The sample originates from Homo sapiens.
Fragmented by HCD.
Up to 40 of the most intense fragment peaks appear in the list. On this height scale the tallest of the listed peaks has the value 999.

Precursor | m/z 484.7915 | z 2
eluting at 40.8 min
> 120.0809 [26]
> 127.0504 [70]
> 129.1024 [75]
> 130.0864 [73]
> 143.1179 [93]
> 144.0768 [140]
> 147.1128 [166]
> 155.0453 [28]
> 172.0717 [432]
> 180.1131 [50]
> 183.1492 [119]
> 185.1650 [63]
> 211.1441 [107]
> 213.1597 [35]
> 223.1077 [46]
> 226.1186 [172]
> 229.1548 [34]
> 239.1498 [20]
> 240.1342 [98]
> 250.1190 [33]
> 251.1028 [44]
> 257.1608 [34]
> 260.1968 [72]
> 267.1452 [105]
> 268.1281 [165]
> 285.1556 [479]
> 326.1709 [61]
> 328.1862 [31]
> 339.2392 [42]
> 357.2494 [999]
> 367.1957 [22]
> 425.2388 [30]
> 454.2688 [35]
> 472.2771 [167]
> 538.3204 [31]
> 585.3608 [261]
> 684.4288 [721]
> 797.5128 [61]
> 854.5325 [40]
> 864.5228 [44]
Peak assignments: 147.1128 y1; 260.1968 y2; 357.2494 y3; 472.2771 y4; 585.3608 y5; 684.4288 y6; 797.5128 y7; 854.5325 y8; 172.0717 b2; 285.1556 b3; 129.1024 y1-H2O; 130.0864 y1-NH3; 339.2392 y3-H2O; 454.2688 y4-H2O; 155.0453 b2-NH3; 267.1452 b3-H2O; 268.1281 b3-NH3; 367.1957 b4-NH3; 144.0768 a2; 257.1608 a3; 183.1492 PL-CO internal; 185.1650 IV-CO internal; 211.1441 PL internal; 213.1597 IV internal; 326.1709 LDP internal; 328.1862 VLD internal; 425.2388 VLDP internal
Assignment: NGIVLDPLK 0.99
Mods: none
Elemental formula: C44H77N11O13
Calculated monoisotopic mass: 967.5702 Da
Error: -1.8 ppm
Protein: Ceramide transfer protein (CERT1, Q9Y5P4)
Position in protein: 437-445
Species: Homo sapiens
Neutral mass: 967.568 Da